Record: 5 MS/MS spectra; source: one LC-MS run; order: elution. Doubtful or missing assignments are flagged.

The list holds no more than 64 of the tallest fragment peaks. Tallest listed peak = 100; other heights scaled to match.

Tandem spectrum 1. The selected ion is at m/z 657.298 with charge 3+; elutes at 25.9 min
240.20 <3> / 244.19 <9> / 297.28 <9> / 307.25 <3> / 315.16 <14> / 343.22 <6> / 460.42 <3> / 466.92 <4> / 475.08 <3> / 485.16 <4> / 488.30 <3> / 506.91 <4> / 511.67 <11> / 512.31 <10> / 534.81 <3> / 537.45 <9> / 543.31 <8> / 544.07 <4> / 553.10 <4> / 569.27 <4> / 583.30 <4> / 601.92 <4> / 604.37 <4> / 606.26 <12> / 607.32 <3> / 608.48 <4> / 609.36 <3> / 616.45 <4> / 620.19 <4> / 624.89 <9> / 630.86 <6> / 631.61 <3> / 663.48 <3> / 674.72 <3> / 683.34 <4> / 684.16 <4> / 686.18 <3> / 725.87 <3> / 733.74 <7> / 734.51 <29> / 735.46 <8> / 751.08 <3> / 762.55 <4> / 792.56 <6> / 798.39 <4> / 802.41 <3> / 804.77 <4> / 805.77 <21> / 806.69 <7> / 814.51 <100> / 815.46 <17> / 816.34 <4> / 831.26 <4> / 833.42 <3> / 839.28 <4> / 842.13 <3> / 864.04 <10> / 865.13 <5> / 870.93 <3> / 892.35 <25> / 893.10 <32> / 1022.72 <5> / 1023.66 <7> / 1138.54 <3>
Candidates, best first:
#1 GEGVC[Carbamidomethyl]TTQN[Deamidated]SQQC[Carbamidomethyl]MLKK, 45%
#2 GEGVC[Carbamidomethyl]TTQNSQ[Deamidated]QC[Carbamidomethyl]MLKK, 20%
#3 GEGVC[Carbamidomethyl]TTQNSQQ[Deamidated]C[Carbamidomethyl]MLKK, 20%
The doubt is over which residue is modified.
Organism: Sus scrofa
Annotated peaks for the leading candidate:
240.20 <3> "unassigned" / 244.19 <9> "b3" / 297.28 <9> "unassigned" / 307.25 <3> "unassigned" / 315.16 <14> "a4" / 343.22 <6> "b4" / 460.42 <3> "unassigned" / 466.92 <4> "unassigned" / 475.08 <3> "unassigned" / 485.16 <4> "unassigned" / 488.30 <3> "unassigned" / 506.91 <4> "unassigned" / 511.67 <11> "y8^2" / 512.31 <10> "unassigned" / 534.81 <3> "unassigned" / 537.45 <9> "y13-H2O^3" / 543.31 <8> "y13^3" / 544.07 <4> "unassigned" / 553.10 <4> "unassigned" / 569.27 <4> "unassigned" / 583.30 <4> "unassigned" / 601.92 <4> "unassigned" / 604.37 <4> "b6" / 606.26 <12> "unassigned" / 607.32 <3> "unassigned" / 608.48 <4> "unassigned" / 609.36 <3> "unassigned" / 616.45 <4> "unassigned" / 620.19 <4> "unassigned" / 624.89 <9> "unassigned" / 630.86 <6> "unassigned" / 631.61 <3> "unassigned" / 663.48 <3> "unassigned" / 674.72 <3> "unassigned" / 683.34 <4> "unassigned" / 684.16 <4> "unassigned" / 686.18 <3> "unassigned" / 725.87 <3> "unassigned" / 733.74 <7> "unassigned" / 734.51 <29> "y12^2" / 735.46 <8> "unassigned" / 751.08 <3> "unassigned" / 762.55 <4> "unassigned" / 792.56 <6> "unassigned" / 798.39 <4> "unassigned" / 802.41 <3> "unassigned" / 804.77 <4> "unassigned" / 805.77 <21> "y13-H2O^2 or y13-NH3^2" / 806.69 <7> "unassigned" / 814.51 <100> "y13^2" / 815.46 <17> "unassigned" / 816.34 <4> "unassigned" / 831.26 <4> "unassigned" / 833.42 <3> "b8" / 839.28 <4> "unassigned" / 842.13 <3> "unassigned" / 864.04 <10> "y14^2" / 865.13 <5> "unassigned" / 870.93 <3> "unassigned" / 892.35 <25> "y15^2" / 893.10 <32> "unassigned" / 1022.72 <5> "y8" / 1023.66 <7> "unassigned" / 1138.54 <3> "unassigned"

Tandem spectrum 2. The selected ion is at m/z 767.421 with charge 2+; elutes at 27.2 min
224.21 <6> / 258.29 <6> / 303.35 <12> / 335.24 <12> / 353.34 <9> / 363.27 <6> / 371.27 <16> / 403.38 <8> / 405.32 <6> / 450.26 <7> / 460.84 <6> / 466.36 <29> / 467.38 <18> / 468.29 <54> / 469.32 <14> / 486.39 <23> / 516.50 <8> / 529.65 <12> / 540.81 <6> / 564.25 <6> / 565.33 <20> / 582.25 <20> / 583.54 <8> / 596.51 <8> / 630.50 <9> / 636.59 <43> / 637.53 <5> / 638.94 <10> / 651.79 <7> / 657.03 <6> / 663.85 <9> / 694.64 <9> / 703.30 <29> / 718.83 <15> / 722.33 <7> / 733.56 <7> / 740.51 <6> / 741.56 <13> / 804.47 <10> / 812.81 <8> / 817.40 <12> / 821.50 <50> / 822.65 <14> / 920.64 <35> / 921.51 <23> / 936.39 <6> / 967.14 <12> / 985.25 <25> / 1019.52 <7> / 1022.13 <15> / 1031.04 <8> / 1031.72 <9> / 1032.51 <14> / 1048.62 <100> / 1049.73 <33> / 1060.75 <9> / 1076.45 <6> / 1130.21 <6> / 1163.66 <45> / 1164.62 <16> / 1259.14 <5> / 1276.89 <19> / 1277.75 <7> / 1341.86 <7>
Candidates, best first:
#1 EKLN[Deamidated]QVANAVYKR, 85%
#2 EKLNQ[Deamidated]VANAVYKR, 5%
#3 EKLNQVAN[Deamidated]AVYKR, 5%
The doubt is over which residue is modified.
Intensity explained: 64% | Cleavages seen: 10 of 12 | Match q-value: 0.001
Annotated peaks for the leading candidate:
224.21 <6> "unassigned" / 258.29 <6> "b2" / 303.35 <12> "y2" / 335.24 <12> "unassigned" / 353.34 <9> "b3-H2O" / 363.27 <6> "unassigned" / 371.27 <16> "b3" / 403.38 <8> "unassigned" / 405.32 <6> "unassigned" / 450.26 <7> "unassigned" / 460.84 <6> "y8^2" / 466.36 <29> "y3" / 467.38 <18> "unassigned" / 468.29 <54> "b4-H2O" / 469.32 <14> "unassigned" / 486.39 <23> "b4" / 516.50 <8> "unassigned" / 529.65 <12> "unassigned" / 540.81 <6> "unassigned" / 564.25 <6> "unassigned" / 565.33 <20> "y4" / 582.25 <20> "unassigned" / 583.54 <8> "unassigned" / 596.51 <8> "unassigned" / 630.50 <9> "unassigned" / 636.59 <43> "y5" / 637.53 <5> "y5 iso1" / 638.94 <10> "y11^2" / 651.79 <7> "unassigned" / 657.03 <6> "unassigned" / 663.85 <9> "unassigned" / 694.64 <9> "unassigned" / 703.30 <29> "y12^2" / 718.83 <15> "unassigned" / 722.33 <7> "unassigned" / 733.56 <7> "y6-NH3" / 740.51 <6> "unassigned" / 741.56 <13> "unassigned" / 804.47 <10> "y7-NH3" / 812.81 <8> "unassigned" / 817.40 <12> "unassigned" / 821.50 <50> "y7" / 822.65 <14> "y7 iso1" / 920.64 <35> "y8" / 921.51 <23> "y8 iso1" / 936.39 <6> "unassigned" / 967.14 <12> "unassigned" / 985.25 <25> "unassigned" / 1019.52 <7> "unassigned" / 1022.13 <15> "unassigned" / 1031.04 <8> "unassigned" / 1031.72 <9> "y9-NH3" / 1032.51 <14> "unassigned" / 1048.62 <100> "y9" / 1049.73 <33> "y9 iso1" / 1060.75 <9> "unassigned" / 1076.45 <6> "unassigned" / 1130.21 <6> "unassigned" / 1163.66 <45> "y10" / 1164.62 <16> "y10 iso1" / 1259.14 <5> "unassigned" / 1276.89 <19> "y11" / 1277.75 <7> "y11 iso1" / 1341.86 <7> "b12-H2O"

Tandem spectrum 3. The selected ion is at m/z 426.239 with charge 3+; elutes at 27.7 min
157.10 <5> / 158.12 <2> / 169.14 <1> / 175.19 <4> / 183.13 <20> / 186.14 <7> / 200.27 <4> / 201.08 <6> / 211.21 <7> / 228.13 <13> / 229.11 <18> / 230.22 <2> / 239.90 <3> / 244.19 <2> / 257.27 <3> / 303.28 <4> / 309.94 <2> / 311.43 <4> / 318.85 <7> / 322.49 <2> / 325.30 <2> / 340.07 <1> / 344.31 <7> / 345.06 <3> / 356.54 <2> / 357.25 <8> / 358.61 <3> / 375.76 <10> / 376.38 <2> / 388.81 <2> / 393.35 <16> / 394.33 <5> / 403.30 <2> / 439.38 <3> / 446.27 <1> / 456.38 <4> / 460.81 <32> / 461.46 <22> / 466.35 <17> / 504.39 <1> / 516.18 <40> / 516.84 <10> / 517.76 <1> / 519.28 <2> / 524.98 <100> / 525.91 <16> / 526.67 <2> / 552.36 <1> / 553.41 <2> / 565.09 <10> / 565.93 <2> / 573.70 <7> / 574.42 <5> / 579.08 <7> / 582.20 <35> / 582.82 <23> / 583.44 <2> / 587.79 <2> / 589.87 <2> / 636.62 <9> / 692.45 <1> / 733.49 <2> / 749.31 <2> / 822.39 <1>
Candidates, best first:
#1 LNQ[Deamidated]VANAVYKR, 60%
#2 LN[Deamidated]QVANAVYKR, 40%
The doubt is over which residue is modified.
Annotated peaks for the leading candidate:
157.10 <5> "unassigned" / 158.12 <2> "unassigned" / 169.14 <1> "unassigned" / 175.19 <4> "y1" / 183.13 <20> "unassigned" / 186.14 <7> "unassigned" / 200.27 <4> "a2" / 201.08 <6> "unassigned" / 211.21 <7> "b2-NH3" / 228.13 <13> "b2" / 229.11 <18> "unassigned" / 230.22 <2> "unassigned" / 239.90 <3> "unassigned" / 244.19 <2> "unassigned" / 257.27 <3> "unassigned" / 303.28 <4> "y2" / 309.94 <2> "unassigned" / 311.43 <4> "unassigned" / 318.85 <7> "y5^2" / 322.49 <2> "unassigned" / 325.30 <2> "unassigned" / 340.07 <1> "unassigned" / 344.31 <7> "unassigned" / 345.06 <3> "unassigned" / 356.54 <2> "unassigned" / 357.25 <8> "b3" / 358.61 <3> "unassigned" / 375.76 <10> "y6^2" / 376.38 <2> "unassigned" / 388.81 <2> "unassigned" / 393.35 <16> "unassigned" / 394.33 <5> "unassigned" / 403.30 <2> "unassigned" / 439.38 <3> "unassigned" / 446.27 <1> "unassigned" / 456.38 <4> "b4" / 460.81 <32> "y8^2" / 461.46 <22> "unassigned" / 466.35 <17> "y3" / 504.39 <1> "unassigned" / 516.18 <40> "unassigned" / 516.84 <10> "unassigned" / 517.76 <1> "unassigned" / 519.28 <2> "unassigned" / 524.98 <100> "y9^2" / 525.91 <16> "unassigned" / 526.67 <2> "unassigned" / 552.36 <1> "unassigned" / 553.41 <2> "unassigned" / 565.09 <10> "unassigned" / 565.93 <2> "unassigned" / 573.70 <7> "unassigned" / 574.42 <5> "unassigned" / 579.08 <7> "unassigned" / 582.20 <35> "y10^2" / 582.82 <23> "unassigned" / 583.44 <2> "unassigned" / 587.79 <2> "unassigned" / 589.87 <2> "unassigned" / 636.62 <9> "y5" / 692.45 <1> "unassigned" / 733.49 <2> "unassigned" / 749.31 <2> "unassigned" / 822.39 <1> "unassigned"

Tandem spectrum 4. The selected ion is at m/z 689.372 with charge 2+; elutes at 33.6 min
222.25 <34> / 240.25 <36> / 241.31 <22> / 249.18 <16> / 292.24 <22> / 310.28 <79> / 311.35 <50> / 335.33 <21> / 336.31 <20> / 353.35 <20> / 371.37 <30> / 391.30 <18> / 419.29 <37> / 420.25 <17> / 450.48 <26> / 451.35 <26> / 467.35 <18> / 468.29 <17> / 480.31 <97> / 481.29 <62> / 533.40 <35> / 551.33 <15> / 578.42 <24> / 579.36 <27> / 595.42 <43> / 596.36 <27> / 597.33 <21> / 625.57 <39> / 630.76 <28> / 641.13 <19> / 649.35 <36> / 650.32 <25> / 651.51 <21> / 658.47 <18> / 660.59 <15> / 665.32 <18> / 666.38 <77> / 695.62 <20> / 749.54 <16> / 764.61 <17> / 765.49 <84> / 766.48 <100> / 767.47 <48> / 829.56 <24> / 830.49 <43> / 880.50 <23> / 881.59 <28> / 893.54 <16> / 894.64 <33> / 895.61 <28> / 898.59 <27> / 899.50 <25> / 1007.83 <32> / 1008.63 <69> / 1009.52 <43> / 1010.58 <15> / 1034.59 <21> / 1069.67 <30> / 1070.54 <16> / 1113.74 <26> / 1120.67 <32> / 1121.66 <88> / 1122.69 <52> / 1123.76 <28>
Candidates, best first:
#1 EKLNQVAN[Deamidated]AVYK, 98%
Intensity explained: 30% | Cleavages seen: 8 of 11
Annotated peaks:
222.25 <34> "unassigned" / 240.25 <36> "b2-H2O" / 241.31 <22> "unassigned" / 249.18 <16> "unassigned" / 292.24 <22> "y2-H2O" / 310.28 <79> "y2" / 311.35 <50> "unassigned" / 335.33 <21> "unassigned" / 336.31 <20> "unassigned" / 353.35 <20> "b3-H2O" / 371.37 <30> "b3" / 391.30 <18> "y3-H2O" / 419.29 <37> "unassigned" / 420.25 <17> "unassigned" / 450.48 <26> "unassigned" / 451.35 <26> "unassigned" / 467.35 <18> "b4-H2O" / 468.29 <17> "unassigned" / 480.31 <97> "y4" / 481.29 <62> "unassigned" / 533.40 <35> "unassigned" / 551.33 <15> "unassigned" / 578.42 <24> "unassigned" / 579.36 <27> "unassigned" / 595.42 <43> "y5" / 596.36 <27> "unassigned" / 597.33 <21> "unassigned" / 625.57 <39> "unassigned" / 630.76 <28> "unassigned" / 641.13 <19> "unassigned" / 649.35 <36> "unassigned" / 650.32 <25> "unassigned" / 651.51 <21> "unassigned" / 658.47 <18> "unassigned" / 660.59 <15> "unassigned" / 665.32 <18> "unassigned" / 666.38 <77> "y6" / 695.62 <20> "unassigned" / 749.54 <16> "unassigned" / 764.61 <17> "unassigned" / 765.49 <84> "y7" / 766.48 <100> "unassigned" / 767.47 <48> "unassigned" / 829.56 <24> "unassigned" / 830.49 <43> "unassigned" / 880.50 <23> "b8-H2O" / 881.59 <28> "b8-NH3" / 893.54 <16> "y8" / 894.64 <33> "unassigned" / 895.61 <28> "unassigned" / 898.59 <27> "b8" / 899.50 <25> "unassigned" / 1007.83 <32> "unassigned" / 1008.63 <69> "unassigned" / 1009.52 <43> "unassigned" / 1010.58 <15> "unassigned" / 1034.59 <21> "unassigned" / 1069.67 <30> "unassigned" / 1070.54 <16> "unassigned" / 1113.74 <26> "unassigned" / 1120.67 <32> "y10" / 1121.66 <88> "unassigned" / 1122.69 <52> "unassigned" / 1123.76 <28> "unassigned"

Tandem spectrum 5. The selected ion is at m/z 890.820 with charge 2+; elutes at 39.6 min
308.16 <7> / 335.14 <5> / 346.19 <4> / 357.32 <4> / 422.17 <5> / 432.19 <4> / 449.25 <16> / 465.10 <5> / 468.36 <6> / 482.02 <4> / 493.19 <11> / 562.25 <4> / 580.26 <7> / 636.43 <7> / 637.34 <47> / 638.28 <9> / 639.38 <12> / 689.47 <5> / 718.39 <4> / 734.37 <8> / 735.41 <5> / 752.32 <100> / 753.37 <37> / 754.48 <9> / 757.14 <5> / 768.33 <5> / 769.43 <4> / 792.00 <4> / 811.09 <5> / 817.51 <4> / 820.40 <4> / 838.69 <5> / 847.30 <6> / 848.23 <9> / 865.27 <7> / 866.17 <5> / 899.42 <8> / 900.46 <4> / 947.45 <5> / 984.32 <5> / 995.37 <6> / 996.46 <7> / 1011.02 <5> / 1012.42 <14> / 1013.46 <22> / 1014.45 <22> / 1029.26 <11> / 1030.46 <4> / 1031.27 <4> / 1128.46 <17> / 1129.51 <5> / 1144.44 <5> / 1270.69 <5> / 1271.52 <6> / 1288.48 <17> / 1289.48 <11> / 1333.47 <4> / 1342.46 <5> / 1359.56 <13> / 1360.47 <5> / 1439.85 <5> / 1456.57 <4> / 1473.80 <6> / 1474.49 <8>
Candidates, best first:
#1 FC[Carbamidomethyl]NAC[Carbamidomethyl]DNFN[Deamidated]GMNC[Carbamidomethyl]R, 99%
Intensity explained: 71% | Cleavages seen: 12 of 13 | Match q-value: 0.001
Annotated peaks:
308.16 <7> "b2" / 335.14 <5> "y2" / 346.19 <4> "unassigned" / 357.32 <4> "unassigned" / 422.17 <5> "b3" / 432.19 <4> "y3-NH3" / 449.25 <16> "y3" / 465.10 <5> "unassigned" / 468.36 <6> "unassigned" / 482.02 <4> "unassigned" / 493.19 <11> "b4" / 562.25 <4> "y4-H2O" / 580.26 <7> "y4" / 636.43 <7> "unassigned" / 637.34 <47> "y5" / 638.28 <9> "y5 iso1" / 639.38 <12> "unassigned" / 689.47 <5> "unassigned" / 718.39 <4> "unassigned" / 734.37 <8> "y6-H2O" / 735.41 <5> "y6-H2O iso1" / 752.32 <100> "y6" / 753.37 <37> "y6 iso1" / 754.48 <9> "unassigned" / 757.14 <5> "unassigned" / 768.33 <5> "b6" / 769.43 <4> "unassigned" / 792.00 <4> "unassigned" / 811.09 <5> "unassigned" / 817.51 <4> "y13^2" / 820.40 <4> "unassigned" / 838.69 <5> "unassigned" / 847.30 <6> "unassigned" / 848.23 <9> "unassigned" / 865.27 <7> "b7-NH3" / 866.17 <5> "b7-NH3 iso1" / 899.42 <8> "y7" / 900.46 <4> "y7 iso1" / 947.45 <5> "unassigned" / 984.32 <5> "unassigned" / 995.37 <6> "unassigned" / 996.46 <7> "y8-NH3" / 1011.02 <5> "unassigned" / 1012.42 <14> "b8-NH3" / 1013.46 <22> "y8" / 1014.45 <22> "unassigned" / 1029.26 <11> "b8" / 1030.46 <4> "unassigned" / 1031.27 <4> "unassigned" / 1128.46 <17> "y9" / 1129.51 <5> "y9 iso1" / 1144.44 <5> "b9" / 1270.69 <5> "unassigned" / 1271.52 <6> "y10-NH3" / 1288.48 <17> "y10" / 1289.48 <11> "y10 iso1" / 1333.47 <4> "unassigned" / 1342.46 <5> "y11-NH3" / 1359.56 <13> "y11" / 1360.47 <5> "y11 iso1" / 1439.85 <5> "unassigned" / 1456.57 <4> "y12-NH3" / 1473.80 <6> "unassigned" / 1474.49 <8> "unassigned"

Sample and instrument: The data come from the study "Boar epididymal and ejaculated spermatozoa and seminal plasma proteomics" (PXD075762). Organism: Sus scrofa domesticus. Sample conditions: strain: Pietrain; material: epididymal spermatozoa; health: mature fertile; fraction: gel band 15; extract: SDS extraction, SDS-PAGE in-gel tryptic digest. The proteins had been digested by trypsin. Instrument: LTQ Orbitrap Velos, CID. MS2 resolution: low (0.5 m/z tolerance).